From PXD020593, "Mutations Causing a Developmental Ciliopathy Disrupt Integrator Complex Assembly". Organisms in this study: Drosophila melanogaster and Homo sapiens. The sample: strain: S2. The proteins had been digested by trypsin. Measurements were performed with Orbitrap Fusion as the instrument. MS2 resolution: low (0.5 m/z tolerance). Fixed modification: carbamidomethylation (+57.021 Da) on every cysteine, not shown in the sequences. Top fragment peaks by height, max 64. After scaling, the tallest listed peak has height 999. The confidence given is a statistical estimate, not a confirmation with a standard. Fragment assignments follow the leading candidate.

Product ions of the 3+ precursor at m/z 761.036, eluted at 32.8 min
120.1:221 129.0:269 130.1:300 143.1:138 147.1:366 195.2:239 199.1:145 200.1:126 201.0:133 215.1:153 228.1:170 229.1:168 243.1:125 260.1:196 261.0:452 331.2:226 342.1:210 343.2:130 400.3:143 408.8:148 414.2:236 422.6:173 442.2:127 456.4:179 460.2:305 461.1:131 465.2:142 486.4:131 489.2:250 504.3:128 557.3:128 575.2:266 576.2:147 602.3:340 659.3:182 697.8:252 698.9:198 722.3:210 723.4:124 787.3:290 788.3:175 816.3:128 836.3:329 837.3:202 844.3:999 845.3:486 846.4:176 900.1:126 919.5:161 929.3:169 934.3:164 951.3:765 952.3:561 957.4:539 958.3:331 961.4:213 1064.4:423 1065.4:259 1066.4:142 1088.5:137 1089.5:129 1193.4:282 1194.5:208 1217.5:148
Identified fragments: imm(F) at 120.1, y1-H2O at 129.0, y1 at 147.1, y2-NH3 at 243.1, y2 at 260.1, y3 at 331.2, b3 at 342.1, b8 2+ at 422.6, y4-H2O at 442.2, y4 at 460.2, y4 M+1 at 461.1, b4 at 489.2, y5 at 575.2, b5 at 602.3, b6 at 659.3, y6 at 722.3, b7 at 787.3, b7 M+1 at 788.3, a8 at 816.3, y7 at 836.3, y7 M+1 at 837.3, b8 at 844.3, b8 M+1 at 845.3, y8-NH3 at 934.3, y8 at 951.3, y8 M+1 at 952.3, b9 at 957.4, b9 M+1 at 958.3, y17-H2O 2+ at 961.4, y9 at 1064.4, y9 M+1 at 1065.4, b10 at 1088.5, y10 at 1193.4, y10 M+1 at 1194.5, b11 at 1217.5
Top candidate: GHFFLGQGLMEIDNFDEAIK
Confidence: very strong
Monoisotopic mass: 2280.0885 Da; Intensity explained: 67%; Backbone bonds with an ion: 17 of 19; Protein match: E3 ubiquitin-protein ligase CHIP (STUB1, Q9XYW6); Taxon: Drosophila melanogaster; Neutral mass: 2280.086 Da; Residues whose order the peaks leave open: G1-F3